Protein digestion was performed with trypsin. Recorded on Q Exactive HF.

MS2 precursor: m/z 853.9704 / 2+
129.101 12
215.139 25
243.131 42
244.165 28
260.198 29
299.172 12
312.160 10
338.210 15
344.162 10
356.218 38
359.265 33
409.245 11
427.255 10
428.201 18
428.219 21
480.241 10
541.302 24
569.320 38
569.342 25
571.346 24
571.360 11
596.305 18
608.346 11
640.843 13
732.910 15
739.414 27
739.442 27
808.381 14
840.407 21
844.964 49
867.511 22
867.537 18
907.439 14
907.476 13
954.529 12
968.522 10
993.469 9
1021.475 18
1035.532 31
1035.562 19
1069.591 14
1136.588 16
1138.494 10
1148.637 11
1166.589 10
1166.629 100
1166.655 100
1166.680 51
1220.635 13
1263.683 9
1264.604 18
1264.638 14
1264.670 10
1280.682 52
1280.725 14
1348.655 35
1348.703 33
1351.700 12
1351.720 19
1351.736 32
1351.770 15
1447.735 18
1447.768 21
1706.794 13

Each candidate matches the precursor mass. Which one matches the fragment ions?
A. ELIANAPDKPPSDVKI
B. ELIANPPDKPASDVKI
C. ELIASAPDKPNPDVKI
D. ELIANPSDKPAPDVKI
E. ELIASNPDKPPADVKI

The peptide is ELIANPSDKPAPDVKI (D).

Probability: 0.99
Peak labels:
- 260.198: y2
- 359.265: y3
- 571.346: y5
- 739.442: y7
- 867.537: y8
- 1069.591: y10
- 1166.629: y11
- 1280.682: y12
- 640.843: y12^2
- 1351.720: y13
- 732.910: y14^2
- 243.131: b2
- 356.218: b3
- 427.255: b4
- 541.302: b5
- 840.407: b8
- 968.522: b9
- 1136.588: b11
- 1348.655: b13
- 1447.735: b14
- 1148.637: y11-H2O
- 1447.768: y14-NH3
- 338.210: b3-H2O
- 409.245: b4-H2O
- 215.139: a2
- 844.964: precursor-H2O^2
- 299.172: int IAN
- 596.305: int PSDKPA